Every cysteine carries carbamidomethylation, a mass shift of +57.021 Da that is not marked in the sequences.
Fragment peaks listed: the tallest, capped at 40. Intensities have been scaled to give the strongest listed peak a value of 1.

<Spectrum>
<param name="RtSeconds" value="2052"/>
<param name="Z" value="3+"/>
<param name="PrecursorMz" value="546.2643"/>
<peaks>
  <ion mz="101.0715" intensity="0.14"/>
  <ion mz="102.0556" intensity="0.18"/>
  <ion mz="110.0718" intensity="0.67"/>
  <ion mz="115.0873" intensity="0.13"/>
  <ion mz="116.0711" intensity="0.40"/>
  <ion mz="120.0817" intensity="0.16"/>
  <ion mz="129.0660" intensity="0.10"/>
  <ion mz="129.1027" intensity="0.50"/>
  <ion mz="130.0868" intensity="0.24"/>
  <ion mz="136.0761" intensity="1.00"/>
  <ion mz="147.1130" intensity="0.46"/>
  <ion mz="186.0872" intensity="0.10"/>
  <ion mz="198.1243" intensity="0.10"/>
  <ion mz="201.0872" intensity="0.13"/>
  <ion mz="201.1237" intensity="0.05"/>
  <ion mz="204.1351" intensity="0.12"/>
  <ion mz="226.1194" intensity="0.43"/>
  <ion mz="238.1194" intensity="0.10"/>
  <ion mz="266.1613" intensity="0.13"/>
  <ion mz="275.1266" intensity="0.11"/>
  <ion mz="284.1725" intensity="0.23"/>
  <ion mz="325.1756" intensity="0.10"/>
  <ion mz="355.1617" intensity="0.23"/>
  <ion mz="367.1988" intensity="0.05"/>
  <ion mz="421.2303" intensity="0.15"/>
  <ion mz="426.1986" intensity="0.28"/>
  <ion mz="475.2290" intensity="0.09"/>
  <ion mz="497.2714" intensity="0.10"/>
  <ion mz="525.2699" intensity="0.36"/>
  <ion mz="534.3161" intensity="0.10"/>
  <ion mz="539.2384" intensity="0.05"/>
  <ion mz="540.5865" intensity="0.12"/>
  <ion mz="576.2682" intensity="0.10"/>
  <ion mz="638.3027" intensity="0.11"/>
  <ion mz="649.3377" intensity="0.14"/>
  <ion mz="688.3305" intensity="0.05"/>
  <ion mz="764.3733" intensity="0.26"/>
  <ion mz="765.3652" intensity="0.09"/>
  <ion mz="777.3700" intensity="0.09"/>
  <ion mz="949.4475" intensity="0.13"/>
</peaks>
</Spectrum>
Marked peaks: y1 at 147.11; y2 at 284.17; y3 at 421.23; y4 at 534.32; y5 at 649.34; y5^2 at 325.18; y6 at 764.37; y8 at 949.45; y8^2 at 475.23; b2 at 226.12; b3 at 355.16; b4 at 426.20; b5 at 525.27; b6 at 688.33; y1-18 at 129.10; y1-17 at 130.09; y2-18 at 266.16; a2 at 198.12; a5 at 497.27; p-17^3 at 540.59; GQ internal at 186.09; EA internal at 201.09; HH internal at 275.13; Q immonium at 101.07; E immonium at 102.06; H immonium at 110.07; Y immonium at 136.08
Match: PQEAVYGQN(deam)DIHHK - 98%
Monoisotopic mass: 1635.7641 Da
Precursor error: +4.2 ppm
Explained intensity: 81%
Protein's organism: Homo sapiens
Precursor neutral mass: 1635.771 Da

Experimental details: This one is from Homo sapiens. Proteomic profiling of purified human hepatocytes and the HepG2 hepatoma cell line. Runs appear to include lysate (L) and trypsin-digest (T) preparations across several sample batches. The enzyme used for digestion was trypsin. Fragmented by HCD.